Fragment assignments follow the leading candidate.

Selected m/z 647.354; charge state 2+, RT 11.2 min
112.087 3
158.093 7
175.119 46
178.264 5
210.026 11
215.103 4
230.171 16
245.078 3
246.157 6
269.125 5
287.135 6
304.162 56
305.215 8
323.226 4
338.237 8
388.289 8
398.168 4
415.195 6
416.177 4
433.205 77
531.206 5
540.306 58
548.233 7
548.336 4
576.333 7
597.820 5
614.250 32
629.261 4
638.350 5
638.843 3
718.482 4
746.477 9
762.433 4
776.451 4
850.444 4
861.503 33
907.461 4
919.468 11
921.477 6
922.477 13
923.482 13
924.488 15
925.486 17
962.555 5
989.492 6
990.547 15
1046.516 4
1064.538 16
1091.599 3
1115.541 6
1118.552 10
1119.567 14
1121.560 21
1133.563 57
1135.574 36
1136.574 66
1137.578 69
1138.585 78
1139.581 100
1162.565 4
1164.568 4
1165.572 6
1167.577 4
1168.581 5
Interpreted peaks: y3 at 433.205; y6 2+ at 540.306; y2 at 304.162; y1 at 175.119; b5 at 861.503; b6 at 990.547; b4 at 746.477; cleaved tag at 305.215; y4 at 548.233; y1-NH3 at 158.093; y2-NH3 at 287.135; y3-H2O at 415.195; y7 2+ at 597.820; y4-NH3 at 531.206; precursor-H2O 2+ at 638.350; a6 at 962.555; a4 at 718.482; internal DK(+304.21)VD at 762.433; y3-NH3 at 416.177; b2 at 215.103; internal K(+304.21)VDE at 776.451; precursor-NH3 2+ at 638.843; Imm-R-NH3 at 112.087
Possible sequences: {"VDK(+304.21)VDEER": "confident"}
PTMs: a TMTpro tag on K3 | Chemical formula: C48[13C]7H93N13[15N]2O20 | Share of listed intensity explained: 34% | Bonds covered: 6 of 7 | Protein: Troponin I, cardiac muscle (Tnni3, P48787) | Location: 105-112 | Order taken from the database: K3-V4

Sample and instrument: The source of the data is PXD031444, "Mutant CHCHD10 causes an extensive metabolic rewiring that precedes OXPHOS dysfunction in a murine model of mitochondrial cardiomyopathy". In terms of species, the sample is from Mus musculus. Sample details: material: heart. Enzyme: trypsin. Precursors were fragmented using HCD; instrument: Orbitrap Fusion Lumos.